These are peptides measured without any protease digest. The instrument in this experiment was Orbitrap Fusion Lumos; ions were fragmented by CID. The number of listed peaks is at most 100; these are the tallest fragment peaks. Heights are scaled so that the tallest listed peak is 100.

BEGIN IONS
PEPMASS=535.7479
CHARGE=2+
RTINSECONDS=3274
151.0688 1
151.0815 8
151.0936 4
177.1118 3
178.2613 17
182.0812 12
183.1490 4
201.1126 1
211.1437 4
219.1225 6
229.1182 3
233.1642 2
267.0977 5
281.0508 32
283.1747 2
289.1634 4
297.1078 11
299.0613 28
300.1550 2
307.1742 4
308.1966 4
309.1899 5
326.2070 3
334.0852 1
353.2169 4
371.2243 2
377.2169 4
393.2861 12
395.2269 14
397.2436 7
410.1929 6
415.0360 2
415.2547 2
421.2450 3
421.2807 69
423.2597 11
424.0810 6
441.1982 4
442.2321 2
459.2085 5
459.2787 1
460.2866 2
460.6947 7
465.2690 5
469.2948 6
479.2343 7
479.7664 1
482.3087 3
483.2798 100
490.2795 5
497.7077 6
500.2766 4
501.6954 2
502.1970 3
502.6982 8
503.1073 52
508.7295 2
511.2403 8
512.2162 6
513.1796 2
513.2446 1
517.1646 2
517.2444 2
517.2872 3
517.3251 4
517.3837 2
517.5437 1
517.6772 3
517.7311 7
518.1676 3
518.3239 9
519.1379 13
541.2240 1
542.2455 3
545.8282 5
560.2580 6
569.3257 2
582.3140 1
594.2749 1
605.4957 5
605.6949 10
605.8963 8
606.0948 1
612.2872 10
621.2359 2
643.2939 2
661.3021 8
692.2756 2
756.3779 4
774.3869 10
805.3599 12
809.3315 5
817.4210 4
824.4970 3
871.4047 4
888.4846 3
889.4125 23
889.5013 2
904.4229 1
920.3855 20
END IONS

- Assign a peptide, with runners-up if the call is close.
  EETVTTLDY
Match probability: 99%
Other possibilities: none found

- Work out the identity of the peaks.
  889.4125 → b8
182.0812 → y1
297.1078 → y2
612.2872 → y5
774.3869 → b7
661.3021 → b6
511.2403 → y4
410.1929 → y3
560.2580 → b5
459.2085 → b4
441.1982 → b4-H2O
756.3779 → b7-H2O
871.4047 → b8-H2O
542.2455 → b5-H2O
643.2939 → b6-H2O
594.2749 → y5-H2O

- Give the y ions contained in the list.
  y1, y2, y3, y4 and y5.